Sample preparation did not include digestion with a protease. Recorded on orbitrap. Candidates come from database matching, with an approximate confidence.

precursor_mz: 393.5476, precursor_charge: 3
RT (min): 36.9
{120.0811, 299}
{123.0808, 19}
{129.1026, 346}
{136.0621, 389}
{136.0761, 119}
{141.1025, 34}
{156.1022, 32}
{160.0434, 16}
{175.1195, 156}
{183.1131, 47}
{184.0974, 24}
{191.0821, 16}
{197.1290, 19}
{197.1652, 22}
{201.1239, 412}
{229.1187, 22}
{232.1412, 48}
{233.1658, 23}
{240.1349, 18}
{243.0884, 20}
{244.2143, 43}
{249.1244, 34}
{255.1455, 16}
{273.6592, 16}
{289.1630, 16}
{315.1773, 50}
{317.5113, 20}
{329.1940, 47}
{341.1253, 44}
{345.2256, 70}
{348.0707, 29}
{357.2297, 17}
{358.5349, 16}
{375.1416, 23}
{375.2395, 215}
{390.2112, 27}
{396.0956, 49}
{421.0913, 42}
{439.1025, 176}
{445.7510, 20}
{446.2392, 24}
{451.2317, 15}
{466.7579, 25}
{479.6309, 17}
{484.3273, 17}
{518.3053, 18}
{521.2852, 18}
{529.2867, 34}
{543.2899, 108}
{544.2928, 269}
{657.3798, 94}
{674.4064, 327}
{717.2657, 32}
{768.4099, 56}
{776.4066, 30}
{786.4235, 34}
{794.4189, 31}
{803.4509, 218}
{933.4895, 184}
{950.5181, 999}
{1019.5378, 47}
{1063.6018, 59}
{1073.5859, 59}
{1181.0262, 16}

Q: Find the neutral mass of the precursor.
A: With 1.00728 as the proton mass, (m/z − 1.00728) × 3 = 1177.621 Da.

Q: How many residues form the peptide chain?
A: Peptide length = 9 residues.

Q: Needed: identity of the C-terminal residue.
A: Residue: arginine (R).

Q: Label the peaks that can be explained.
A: y1 (175.12), y2 (289.16), y3 (390.21), y4 2+ (273.66), y5 (674.41), y6 (803.45), y7 (950.52), y7 3+ (317.51), y8 (1063.60), b2 (229.12), y4-NH3 (529.29), y5-NH3 (657.38), y5-NH3 2+ (329.19), y6-NH3 (786.42), y7-NH3 (933.49), y7-H2O 2+ (466.76), a2 (201.12), F immonium (120.08)

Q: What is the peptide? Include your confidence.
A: DLFEKRTNR (99%)